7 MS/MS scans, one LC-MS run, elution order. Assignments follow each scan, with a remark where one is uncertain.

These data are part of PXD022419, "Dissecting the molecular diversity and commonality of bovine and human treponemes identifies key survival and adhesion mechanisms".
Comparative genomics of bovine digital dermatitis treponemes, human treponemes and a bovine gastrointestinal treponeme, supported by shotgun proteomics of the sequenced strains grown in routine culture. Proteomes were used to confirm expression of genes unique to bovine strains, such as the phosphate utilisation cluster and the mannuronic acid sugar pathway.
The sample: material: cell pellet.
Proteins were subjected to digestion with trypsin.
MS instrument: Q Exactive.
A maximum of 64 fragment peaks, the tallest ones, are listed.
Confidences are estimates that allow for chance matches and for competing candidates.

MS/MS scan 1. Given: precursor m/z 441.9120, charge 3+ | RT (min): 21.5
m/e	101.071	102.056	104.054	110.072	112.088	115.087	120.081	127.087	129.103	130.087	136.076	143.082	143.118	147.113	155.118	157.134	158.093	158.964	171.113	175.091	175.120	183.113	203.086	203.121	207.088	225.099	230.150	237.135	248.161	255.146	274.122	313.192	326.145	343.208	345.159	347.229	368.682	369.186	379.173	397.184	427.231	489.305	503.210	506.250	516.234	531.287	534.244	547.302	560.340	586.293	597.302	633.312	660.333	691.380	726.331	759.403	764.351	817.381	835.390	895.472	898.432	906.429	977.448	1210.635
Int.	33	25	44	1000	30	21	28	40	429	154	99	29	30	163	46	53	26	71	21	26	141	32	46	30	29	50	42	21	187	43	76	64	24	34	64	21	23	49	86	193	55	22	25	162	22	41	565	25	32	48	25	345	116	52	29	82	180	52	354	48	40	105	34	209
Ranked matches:
#1 KALNHVEQIDR picked at isotope +1, medium, 70%
Peak identities: 175.120 y1 | 531.287 y4 | 660.333 y5 | 759.403 y6 | 158.093 y1-NH3 | 183.113 b2-NH3 | 547.302 b5-NH3 | 101.071 imm(Q) | 102.056 imm(E) | 110.072 imm(H) | 112.088 imm(R-NH3)

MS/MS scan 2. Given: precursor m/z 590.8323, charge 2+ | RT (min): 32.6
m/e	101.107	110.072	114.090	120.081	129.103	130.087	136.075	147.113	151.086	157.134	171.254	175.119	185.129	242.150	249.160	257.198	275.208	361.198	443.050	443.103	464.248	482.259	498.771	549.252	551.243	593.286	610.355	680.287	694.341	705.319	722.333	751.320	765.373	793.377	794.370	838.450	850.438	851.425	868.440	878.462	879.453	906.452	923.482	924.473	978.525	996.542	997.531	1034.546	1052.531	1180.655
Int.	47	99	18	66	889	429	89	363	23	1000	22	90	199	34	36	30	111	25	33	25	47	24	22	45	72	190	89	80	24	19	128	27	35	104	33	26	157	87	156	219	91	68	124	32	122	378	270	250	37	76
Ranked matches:
#1 AIGTLDEAIKK with a sodium ion in place of a proton (+21.982 Da); the site is not settled, very low, 35%
#2 AIGTIDEAIKK plus a sodium ion in place of a proton (+21.982 Da), site not determined, very low, 35%
#3 AIGTLDEALKK plus a sodium ion in place of a proton (+21.982 Da), site not determined, very low, 10%
The I/L forms fit the peaks equally well.
Peak identities (best match): 147.113 y1 | 275.208 y2 | 838.450 y7 | 996.542 y9 | 498.771 y9++ | 185.129 b2 | 242.150 b3 | 593.286 b6 | 722.333 b7 | 793.377 b8 | 906.452 b9 | 1034.546 b10 | 129.103 y1-H2O | 130.087 y1-NH3 | 257.198 y2-H2O | 978.525 y9-H2O | 157.134 a2 | 694.341 a7 | 765.373 a8 | 878.462 a9 | 1180.655 p | 101.107 imm(K)

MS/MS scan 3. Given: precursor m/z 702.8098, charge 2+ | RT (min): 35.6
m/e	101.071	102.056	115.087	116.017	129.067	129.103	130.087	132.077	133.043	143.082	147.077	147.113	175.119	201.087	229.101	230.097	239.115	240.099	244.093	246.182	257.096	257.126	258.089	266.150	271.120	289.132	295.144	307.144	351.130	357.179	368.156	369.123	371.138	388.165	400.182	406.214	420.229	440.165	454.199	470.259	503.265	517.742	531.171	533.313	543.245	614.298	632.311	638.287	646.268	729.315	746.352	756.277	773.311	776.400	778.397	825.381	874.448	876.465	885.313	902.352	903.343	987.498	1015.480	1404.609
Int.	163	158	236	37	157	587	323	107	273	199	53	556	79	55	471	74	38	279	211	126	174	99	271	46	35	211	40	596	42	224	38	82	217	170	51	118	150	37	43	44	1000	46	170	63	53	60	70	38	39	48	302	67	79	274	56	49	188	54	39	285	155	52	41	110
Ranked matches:
#1 C(pyrocam)LNC(cam)KNEPC(cam)VK, medium, 75%
Peak identities: 147.113 y1 | 246.182 y2 | 406.214 y3 | 503.265 y4 | 632.311 y5 | 746.352 y6 | 874.448 y7 | 517.742 y8++ | 257.096 b2 | 371.138 b3 | 531.171 b4 | 773.311 b6 | 902.352 b7 | 129.103 y1-H2O | 130.087 y1-NH3 | 614.298 y5-H2O | 756.277 b6-NH3 | 116.017 a1 | 229.101 a2 | 1404.609 p | 244.093 int NE | 289.132 int C(cam)K | 388.165 int LNC(cam) | 102.056 imm(E) | 133.043 imm(C(cam))

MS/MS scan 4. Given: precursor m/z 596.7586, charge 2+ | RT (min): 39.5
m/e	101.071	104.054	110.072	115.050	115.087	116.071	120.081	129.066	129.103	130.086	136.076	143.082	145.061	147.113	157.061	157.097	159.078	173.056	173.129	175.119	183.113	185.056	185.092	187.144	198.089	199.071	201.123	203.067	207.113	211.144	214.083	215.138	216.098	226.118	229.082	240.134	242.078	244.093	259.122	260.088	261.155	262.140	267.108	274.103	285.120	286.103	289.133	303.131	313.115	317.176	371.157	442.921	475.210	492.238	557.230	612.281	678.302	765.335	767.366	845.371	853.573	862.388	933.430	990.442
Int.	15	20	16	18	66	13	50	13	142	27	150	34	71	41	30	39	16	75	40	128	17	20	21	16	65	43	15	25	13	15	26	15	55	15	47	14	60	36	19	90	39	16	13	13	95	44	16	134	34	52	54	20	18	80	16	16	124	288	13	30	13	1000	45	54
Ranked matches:
#1 SN(deam)GAPSGEWMR, high, 98%
Peak identities: 175.119 y1 | 492.238 y3 | 678.302 y5 | 765.335 y6 | 862.388 y7 | 933.430 y8 | 990.442 y9 | 203.067 b2 | 260.088 b3 | 289.133 y2-NH3 | 475.210 y3-NH3 | 185.056 b2-H2O | 242.078 b3-H2O | 313.115 b4-H2O | 101.071 int GA-CO | 129.066 int GA | 145.061 int SG | 157.097 int PS-CO | 173.056 int N(deam)G | 185.092 int PS | 226.118 int GAP | 244.093 int N(deam)GA | 274.103 int SGE | 371.157 int PSGE | 104.054 imm(M)

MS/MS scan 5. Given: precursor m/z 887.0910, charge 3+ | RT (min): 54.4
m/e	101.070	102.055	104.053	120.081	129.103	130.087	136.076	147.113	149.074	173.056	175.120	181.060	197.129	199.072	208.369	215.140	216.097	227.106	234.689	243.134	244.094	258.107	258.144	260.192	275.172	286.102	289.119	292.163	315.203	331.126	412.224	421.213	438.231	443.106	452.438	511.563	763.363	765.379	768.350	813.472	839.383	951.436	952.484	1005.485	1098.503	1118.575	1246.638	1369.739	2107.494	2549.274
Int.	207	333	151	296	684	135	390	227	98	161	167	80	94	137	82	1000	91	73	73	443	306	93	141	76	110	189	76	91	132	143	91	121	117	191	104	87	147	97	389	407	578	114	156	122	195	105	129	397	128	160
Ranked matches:
#1 LEN(deam)GAVYKEIQMQSDIASNEYQK, medium, 80%
Peak identities: 147.113 y1 | 275.172 y2 | 438.231 y3 | 768.350 y6 | 839.383 y7 | 952.484 y8 | 243.134 b2 | 1005.485 b9 | 1118.575 b10 | 1246.638 b11 | 129.103 y1-H2O | 130.087 y1-NH3 | 258.144 y2-NH3 | 421.213 y3-NH3 | 215.140 a2 | 173.056 int N(deam)G | 216.097 int QS | 244.094 int NE | 292.163 int YK | 331.126 int QSD | 101.070 imm(Q) | 102.055 imm(E) | 104.053 imm(M) | 136.076 imm(Y)

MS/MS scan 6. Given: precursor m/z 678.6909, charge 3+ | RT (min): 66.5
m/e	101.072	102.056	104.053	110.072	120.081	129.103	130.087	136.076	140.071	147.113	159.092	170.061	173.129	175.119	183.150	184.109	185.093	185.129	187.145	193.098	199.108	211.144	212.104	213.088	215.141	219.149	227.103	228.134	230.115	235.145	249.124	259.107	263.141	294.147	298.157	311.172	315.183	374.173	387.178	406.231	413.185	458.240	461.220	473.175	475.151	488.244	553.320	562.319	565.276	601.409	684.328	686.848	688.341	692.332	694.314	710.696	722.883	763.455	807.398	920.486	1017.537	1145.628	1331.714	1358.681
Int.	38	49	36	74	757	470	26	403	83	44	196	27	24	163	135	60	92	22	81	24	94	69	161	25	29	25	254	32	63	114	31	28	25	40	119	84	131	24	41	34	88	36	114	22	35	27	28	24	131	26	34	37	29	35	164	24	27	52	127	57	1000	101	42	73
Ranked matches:
#1 QTVFPEWKPLLEGGFER picked at isotope +1, high, 99%
Peak identities: 175.119 y1 | 565.276 y5 | 694.314 y6 | 807.398 y7 | 920.486 y8 | 1017.537 y9 | 1145.628 y10 | 1331.714 y11 | 230.115 b2 | 212.104 b2-H2O | 213.088 b2-NH3 | 311.172 b3-H2O | 458.240 b4-H2O | 684.328 b6-H2O | 101.072 a1 | 183.150 int PL-CO | 199.108 int PE-CO | 211.144 int PL | 227.103 int PE | 315.183 int WK | 374.173 int FPE | 413.185 int PEW | 102.056 imm(E) | 120.081 imm(F) | 159.092 imm(W)

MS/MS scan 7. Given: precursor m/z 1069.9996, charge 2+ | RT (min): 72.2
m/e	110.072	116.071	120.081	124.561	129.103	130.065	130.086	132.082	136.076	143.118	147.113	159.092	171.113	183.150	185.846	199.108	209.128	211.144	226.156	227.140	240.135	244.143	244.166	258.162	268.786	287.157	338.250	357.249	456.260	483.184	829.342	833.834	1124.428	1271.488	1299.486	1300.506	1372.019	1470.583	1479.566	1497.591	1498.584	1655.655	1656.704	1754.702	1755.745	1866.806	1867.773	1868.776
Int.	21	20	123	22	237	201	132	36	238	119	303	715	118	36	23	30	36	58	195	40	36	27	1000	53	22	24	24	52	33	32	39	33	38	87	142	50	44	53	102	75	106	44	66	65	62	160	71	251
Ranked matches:
#1 GLSYEQEC(cam)YFPTWVIPK + a sodium ion in place of a proton (+21.982 Da) (site open), low, 40%
Peak identities: 147.113 y1 | 244.166 y2 | 357.249 y3 | 171.113 b2 | 829.342 b7 | 1299.486 b10 | 1497.591 b12 | 129.103 y1-H2O | 130.086 y1-NH3 | 226.156 y2-H2O | 227.140 y2-NH3 | 240.135 b3-H2O | 1479.566 b12-H2O | 143.118 a2 | 183.150 int IP-CO | 199.108 int PT | 211.144 int IP | 120.081 imm(F) | 136.076 imm(Y) | 159.092 imm(W) | 1498.584 b12 13C